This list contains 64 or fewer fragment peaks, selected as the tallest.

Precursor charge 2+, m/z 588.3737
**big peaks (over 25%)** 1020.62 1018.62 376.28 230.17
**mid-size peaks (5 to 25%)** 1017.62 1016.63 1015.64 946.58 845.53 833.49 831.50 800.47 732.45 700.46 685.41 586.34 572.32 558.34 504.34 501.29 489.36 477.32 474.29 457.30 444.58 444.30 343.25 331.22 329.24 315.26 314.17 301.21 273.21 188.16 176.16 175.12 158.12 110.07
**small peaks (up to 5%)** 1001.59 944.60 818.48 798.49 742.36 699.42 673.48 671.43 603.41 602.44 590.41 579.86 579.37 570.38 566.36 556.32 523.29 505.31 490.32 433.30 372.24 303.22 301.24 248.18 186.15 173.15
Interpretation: (tmt)-TLGGLEK(tmt) (0.45); or (tmt)-TLELGGK(tmt) (0.40)
Fragment ions, assuming the first: 230.17 is intact tag | 303.22 is a(1) | 331.22 is b(1) | 376.28 is y(1) | 444.30 is b(2) | 505.31 is y(2) | 558.34 is b(4) | 579.37 is prec-18^2 | 579.86 is prec-17^2 | 671.43 is b(5) | 732.45 is y(5) | 800.47 is b(6) | 845.53 is y(6)

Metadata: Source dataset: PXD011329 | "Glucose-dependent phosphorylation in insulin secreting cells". Taxonomy: Rattus norvegicus. Proteolytic enzyme: trypsin. Spectra were acquired on LTQ Orbitrap Elite.